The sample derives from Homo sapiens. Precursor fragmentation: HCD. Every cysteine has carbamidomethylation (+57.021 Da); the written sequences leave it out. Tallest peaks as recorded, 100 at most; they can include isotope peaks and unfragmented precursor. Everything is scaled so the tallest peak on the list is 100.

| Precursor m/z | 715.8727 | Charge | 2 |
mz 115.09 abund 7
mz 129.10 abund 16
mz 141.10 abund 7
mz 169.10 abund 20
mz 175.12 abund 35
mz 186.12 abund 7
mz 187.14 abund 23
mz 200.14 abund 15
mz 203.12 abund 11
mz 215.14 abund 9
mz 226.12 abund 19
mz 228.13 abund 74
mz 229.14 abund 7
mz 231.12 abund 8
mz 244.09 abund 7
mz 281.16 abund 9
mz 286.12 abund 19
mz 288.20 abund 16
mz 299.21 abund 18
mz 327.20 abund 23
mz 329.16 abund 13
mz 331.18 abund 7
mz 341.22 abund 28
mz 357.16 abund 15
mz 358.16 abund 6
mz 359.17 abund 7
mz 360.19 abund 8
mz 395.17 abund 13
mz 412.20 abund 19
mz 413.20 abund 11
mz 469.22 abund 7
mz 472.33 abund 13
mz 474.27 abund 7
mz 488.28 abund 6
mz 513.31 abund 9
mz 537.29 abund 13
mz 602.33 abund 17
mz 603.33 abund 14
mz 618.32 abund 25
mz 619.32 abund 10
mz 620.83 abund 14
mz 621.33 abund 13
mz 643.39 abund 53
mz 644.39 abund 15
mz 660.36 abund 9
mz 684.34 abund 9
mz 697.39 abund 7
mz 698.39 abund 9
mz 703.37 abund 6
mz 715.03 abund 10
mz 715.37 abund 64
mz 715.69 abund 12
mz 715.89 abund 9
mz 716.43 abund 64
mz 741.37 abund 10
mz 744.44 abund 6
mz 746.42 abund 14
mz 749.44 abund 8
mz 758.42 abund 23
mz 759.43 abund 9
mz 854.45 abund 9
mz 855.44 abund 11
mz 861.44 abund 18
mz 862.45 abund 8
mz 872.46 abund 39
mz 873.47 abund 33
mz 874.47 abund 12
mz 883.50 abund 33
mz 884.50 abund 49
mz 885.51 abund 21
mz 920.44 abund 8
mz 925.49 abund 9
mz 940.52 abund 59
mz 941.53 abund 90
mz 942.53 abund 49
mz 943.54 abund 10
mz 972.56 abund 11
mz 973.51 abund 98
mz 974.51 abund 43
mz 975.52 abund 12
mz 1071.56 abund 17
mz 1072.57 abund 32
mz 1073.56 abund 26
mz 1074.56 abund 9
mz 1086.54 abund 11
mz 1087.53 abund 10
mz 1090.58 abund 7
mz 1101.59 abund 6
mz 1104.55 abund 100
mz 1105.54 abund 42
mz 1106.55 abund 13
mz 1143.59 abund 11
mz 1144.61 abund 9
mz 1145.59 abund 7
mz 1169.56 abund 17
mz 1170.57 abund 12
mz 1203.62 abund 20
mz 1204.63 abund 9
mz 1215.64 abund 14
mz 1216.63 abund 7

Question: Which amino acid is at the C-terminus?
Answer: Residue: arginine (R).

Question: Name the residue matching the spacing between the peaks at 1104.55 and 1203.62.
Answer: Between the peaks lies a gap of 99.07, matching valine (V), for which the residue mass is 99.07.

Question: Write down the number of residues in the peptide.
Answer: It has 14 residues.

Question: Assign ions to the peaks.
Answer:
175.12,y1+
200.14,a3+
228.13,b3+
229.14,b3+ isotope
288.20,y2+
299.21,a4+
327.20,b4+
472.33,y4+
643.39,y6+
644.39,y6+ isotope
758.42,y7+
854.45,y8-H2O+
872.46,y8+
873.47,y8+ isotope
874.47,y8+ 2nd isotope
973.51,y9+
974.51,y9+ isotope
975.52,y9+ 2nd isotope
1086.54,y10-H2O+
1087.53,y10-NH3+
1104.55,y10+
1105.54,y10+ isotope
1106.55,y10+ 2nd isotope
1203.62,y11+
1204.63,y11+ isotope

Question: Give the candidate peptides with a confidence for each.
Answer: GGIVMTNDGNAILR, 99%